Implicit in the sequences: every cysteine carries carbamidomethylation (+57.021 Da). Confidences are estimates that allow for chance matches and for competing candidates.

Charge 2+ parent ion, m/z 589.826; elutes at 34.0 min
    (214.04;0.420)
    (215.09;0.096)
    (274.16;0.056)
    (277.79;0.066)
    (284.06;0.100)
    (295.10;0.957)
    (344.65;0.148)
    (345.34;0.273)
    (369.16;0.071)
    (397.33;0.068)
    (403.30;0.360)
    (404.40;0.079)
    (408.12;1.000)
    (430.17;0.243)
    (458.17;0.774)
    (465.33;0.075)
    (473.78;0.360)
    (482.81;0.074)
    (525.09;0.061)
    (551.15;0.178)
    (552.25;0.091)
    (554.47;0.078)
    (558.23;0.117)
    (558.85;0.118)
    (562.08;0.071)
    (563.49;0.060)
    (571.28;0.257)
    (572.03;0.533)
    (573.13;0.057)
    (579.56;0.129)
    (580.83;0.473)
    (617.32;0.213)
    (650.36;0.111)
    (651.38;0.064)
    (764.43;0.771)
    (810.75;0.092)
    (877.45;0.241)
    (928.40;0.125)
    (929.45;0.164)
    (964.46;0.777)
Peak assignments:
  215.09 b2
  274.16 a3
  284.06 b3-H2O
  397.33 b4-H2O
  430.17 y7-H2O^2+
  482.81 y8^2+
  580.83 precursor-H2O^2+
  617.32 y5
  764.43 y6
  877.45 y7
  964.46 y8
Candidates, best first: {"LTSIFNENLK": "likely"}
Neutral mass: 1177.637 Da

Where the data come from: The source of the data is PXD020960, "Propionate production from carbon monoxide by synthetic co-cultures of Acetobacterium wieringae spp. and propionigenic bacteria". The study's record names Acetobacterium wieringae and Anaerotignum neopropionicum DSM 3847. The study asks how a synthetic co-culture of the carboxydotrophic acetogen Acetobacterium wieringae strain JM and the propionigenic Anaerotignum neopropionicum converts carbon monoxide into propionate. Co-cultures grown on CO with acetate were sampled for proteomics at the acetogenic phase (day 4) and at later propionigenic phases (days 11 and 15); gel lanes were cut into slices and measured separately. Sample details: strain: Acetobacterium wieringae strain JM + Anaerotignum neopropionicum DSM 3847; material: cell pellet; treatment: carbon monoxide with 20 mM acetate; medium: basal medium with 1 mM formate, 0.1 g/L yeast extract, 20 mM acetate, CO/N2/CO2 (50:30:20) headspace; time: day 15; extract: SDS lysate, in-gel trypsin digest; fraction: gel slice 3. The digest was prepared with trypsin. Mass spectrometer LTQ Orbitrap, fragmentation CID. The fragment scans are low resolution (about ±0.5 m/z).